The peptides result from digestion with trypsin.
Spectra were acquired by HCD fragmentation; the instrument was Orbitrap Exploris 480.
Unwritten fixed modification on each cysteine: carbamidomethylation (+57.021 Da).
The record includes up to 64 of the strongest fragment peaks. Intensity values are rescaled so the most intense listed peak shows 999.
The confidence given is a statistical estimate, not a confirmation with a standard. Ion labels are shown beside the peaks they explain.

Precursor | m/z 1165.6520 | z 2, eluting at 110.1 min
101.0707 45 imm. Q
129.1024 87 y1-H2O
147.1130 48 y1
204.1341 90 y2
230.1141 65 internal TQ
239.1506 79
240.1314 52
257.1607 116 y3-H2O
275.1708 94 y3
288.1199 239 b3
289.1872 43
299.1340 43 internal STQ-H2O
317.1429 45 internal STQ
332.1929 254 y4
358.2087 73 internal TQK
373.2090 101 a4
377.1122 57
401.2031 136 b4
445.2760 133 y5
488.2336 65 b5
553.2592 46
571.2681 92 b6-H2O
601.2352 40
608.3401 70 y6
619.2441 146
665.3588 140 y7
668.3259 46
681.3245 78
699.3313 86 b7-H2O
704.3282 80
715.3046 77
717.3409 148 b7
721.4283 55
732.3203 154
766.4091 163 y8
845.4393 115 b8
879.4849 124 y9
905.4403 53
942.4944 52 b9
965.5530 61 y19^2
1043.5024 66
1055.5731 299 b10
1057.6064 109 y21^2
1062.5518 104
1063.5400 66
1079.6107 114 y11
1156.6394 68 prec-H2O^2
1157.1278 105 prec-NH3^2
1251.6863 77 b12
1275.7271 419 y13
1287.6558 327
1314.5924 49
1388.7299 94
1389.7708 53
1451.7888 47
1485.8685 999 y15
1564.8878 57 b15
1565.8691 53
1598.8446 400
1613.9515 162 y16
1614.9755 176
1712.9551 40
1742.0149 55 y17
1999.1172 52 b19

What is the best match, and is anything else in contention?
- TDAISTQKPIPVTVLTGYLGAGK (very high, 99%)

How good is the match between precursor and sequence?
The calculated m/z comes out at 1165.6519, for an error of +0.1 ppm.